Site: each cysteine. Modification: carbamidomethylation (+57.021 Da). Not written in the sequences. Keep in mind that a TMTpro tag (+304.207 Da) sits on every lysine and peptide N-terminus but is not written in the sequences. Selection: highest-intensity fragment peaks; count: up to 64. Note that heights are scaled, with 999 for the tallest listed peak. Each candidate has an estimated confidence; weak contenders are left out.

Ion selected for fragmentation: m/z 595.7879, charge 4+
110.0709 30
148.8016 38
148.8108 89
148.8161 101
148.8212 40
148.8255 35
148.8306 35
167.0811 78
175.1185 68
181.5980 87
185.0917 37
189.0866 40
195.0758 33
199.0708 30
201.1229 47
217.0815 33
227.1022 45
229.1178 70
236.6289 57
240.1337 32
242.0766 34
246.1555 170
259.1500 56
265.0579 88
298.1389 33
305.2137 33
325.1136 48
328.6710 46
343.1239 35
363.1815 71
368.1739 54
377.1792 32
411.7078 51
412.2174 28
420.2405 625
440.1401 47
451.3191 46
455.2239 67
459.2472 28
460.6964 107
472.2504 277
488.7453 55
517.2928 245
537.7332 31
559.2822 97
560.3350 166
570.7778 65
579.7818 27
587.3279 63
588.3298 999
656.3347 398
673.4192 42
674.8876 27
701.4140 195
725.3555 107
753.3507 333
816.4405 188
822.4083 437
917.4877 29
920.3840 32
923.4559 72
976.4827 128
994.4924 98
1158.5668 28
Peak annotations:
m/z 175.1185: y1 +R
m/z 246.1555: y2 +A
m/z 472.2504: y4 +PE
m/z 236.6289: y4++
m/z 559.2822: y5 +S
m/z 656.3347: y6 +P
m/z 328.6710: y6++
m/z 920.3840: y8 +PS(ph)
m/z 460.6964: y8++
m/z 420.2405: b1 +D
m/z 517.2928: b2 +P
m/z 588.3298: b3 +A
m/z 701.4140: b4 +L
m/z 816.4405: b5 +D
m/z 917.4877: b6 +T
m/z 455.2239: y4-NH3
m/z 725.3555: y7-H3PO4
m/z 363.1815: y7-H3PO4++
m/z 822.4083: y8-H3PO4
m/z 411.7078: y8-H3PO4++
m/z 923.4559: y9-H3PO4
m/z 994.4924: y10-H3PO4
m/z 537.7332: y10-H2O++
m/z 1158.5668: b9-NH3
m/z 560.3350: a3
m/z 673.4192: a4
m/z 167.0811: internal PS-H2O
m/z 185.0917: internal PS
m/z 189.0866: internal DT-CO
m/z 199.0708: internal DT-H2O
m/z 201.1229: internal SL
m/z 217.0815: internal DT
m/z 227.1022: internal PE
m/z 229.1178: internal LD
m/z 265.0579: internal PS(ph)
m/z 298.1389: internal PEA
m/z 305.2137: tag ion
Peptide call: DPALDTNGSLATPS(ph)PSPEAR 99%
Molecular formula: C91[13C]7H160N25[15N]2O39P
Theoretical neutral mass: 2379.1280 Da
Error: -2.3 ppm
Share of listed intensity explained: 76%
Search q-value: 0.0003
Observed mass: 2379.122 Da

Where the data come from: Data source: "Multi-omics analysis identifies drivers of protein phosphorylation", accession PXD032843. The sample was obtained from Mus musculus. Experimental condition: strain: Collaborative Cross strains (mixed in multiplex); material: heart; treatment: fasted 6 hours; extract: Fe-NTA phosphopeptide enrichment; multiplexed samples: male and female mice of 58 Collaborative Cross strains plus pooled reference. For digestion, trypsin was used. The data were collected using HCD fragmentation.